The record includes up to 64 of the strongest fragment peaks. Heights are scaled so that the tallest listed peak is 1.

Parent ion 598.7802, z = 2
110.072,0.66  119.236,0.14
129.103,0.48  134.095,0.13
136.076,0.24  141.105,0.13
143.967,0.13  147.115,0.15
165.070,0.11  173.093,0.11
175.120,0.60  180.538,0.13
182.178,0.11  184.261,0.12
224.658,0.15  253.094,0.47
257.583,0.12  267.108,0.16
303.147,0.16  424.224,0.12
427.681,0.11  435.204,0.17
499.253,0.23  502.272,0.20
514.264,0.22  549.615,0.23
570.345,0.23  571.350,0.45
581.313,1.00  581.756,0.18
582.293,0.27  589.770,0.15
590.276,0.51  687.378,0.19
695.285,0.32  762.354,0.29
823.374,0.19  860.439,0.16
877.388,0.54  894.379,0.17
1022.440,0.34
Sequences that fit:
1) YRDMEQAQR [99%]
Share of listed intensity explained: 35%
Bonds covered: 5 of 8
Species: Acididesulfobacillus acetoxydans
Ions assigned:
immonium Y: 136.076
y1: 175.120
b2-NH3: 303.147
b3: 435.204
y4: 502.272
precursor-H2O 2+: 589.770
precursor-NH3 2+: 590.276
b5: 695.285
y6: 762.354
y7: 877.388
b7: 894.379
b8: 1022.440

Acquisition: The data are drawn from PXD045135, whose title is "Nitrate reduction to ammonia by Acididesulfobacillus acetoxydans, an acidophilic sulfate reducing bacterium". The sample comes from Acididesulfobacillus acetoxydans. Sample details: strain: DSM 29876; material: cells; medium: anoxic basal medium with glycerol and yeast extract; time: mid-exponential phase; treatment: sulfate as electron acceptor (20 mM sulfate). The proteins were cleaved with trypsin. Mass spectrometer: Orbitrap Exploris 480. Fragmentation method: HCD.